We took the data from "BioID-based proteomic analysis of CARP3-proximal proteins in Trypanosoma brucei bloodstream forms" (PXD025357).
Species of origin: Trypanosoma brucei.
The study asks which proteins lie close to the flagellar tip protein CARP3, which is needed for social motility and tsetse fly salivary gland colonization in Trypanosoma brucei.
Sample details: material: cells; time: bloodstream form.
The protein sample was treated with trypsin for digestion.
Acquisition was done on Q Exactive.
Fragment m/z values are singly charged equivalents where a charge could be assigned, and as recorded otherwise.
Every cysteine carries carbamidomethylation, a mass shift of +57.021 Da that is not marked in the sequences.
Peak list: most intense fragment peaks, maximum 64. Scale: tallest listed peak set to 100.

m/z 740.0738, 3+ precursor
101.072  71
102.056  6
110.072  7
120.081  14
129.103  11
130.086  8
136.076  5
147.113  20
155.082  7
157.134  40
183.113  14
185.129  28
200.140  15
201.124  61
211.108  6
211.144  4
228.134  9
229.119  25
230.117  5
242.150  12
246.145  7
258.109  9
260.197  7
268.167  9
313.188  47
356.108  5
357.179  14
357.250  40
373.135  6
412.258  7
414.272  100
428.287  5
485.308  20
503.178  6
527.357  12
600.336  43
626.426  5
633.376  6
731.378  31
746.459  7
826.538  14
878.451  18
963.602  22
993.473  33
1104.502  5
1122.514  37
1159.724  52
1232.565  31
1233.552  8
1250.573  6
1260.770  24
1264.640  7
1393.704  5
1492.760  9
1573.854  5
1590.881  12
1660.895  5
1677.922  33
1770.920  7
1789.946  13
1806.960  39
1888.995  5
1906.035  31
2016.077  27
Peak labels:
y1: 147.113
y2: 260.197
y4: 414.272
y5: 527.357
y6: 626.426
y8: 826.538
y9: 963.602
y11: 1159.724
y12: 1260.770
y15: 1590.881
y16: 1677.922
y17: 1806.960
y18: 1906.035
b2: 185.129
b3: 313.188
b4: 412.258
y1-H2O: 129.103
y1-NH3: 130.086
y15-NH3: 1573.854
y16-NH3: 1660.895
y17-NH3: 1789.946
y18-NH3: 1888.995
y19-H2O: 2016.077
a2: 157.134
PG internal: 155.082
SL-H2O internal: 183.113
QV-CO internal: 200.140
SL internal: 201.124
VE-H2O internal: 211.108
IP internal: 211.144
QV internal: 228.134
VE internal: 229.119
LQ internal: 242.150
IPG internal: 268.167
QVE internal: 357.179
PVHSLV internal: 633.376
Q immonium: 101.072
E immonium: 102.056
H immonium: 110.072
Proposed peptide: ALQVESNSETPVHSLVIPGLK
Confidence in the match: firm, 98%
Runners-up: none close
Calculated monoisotopic mass: 2217.2005 Da | Bond coverage: 14 of 20 | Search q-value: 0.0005 | Neutral mass: 2217.200 Da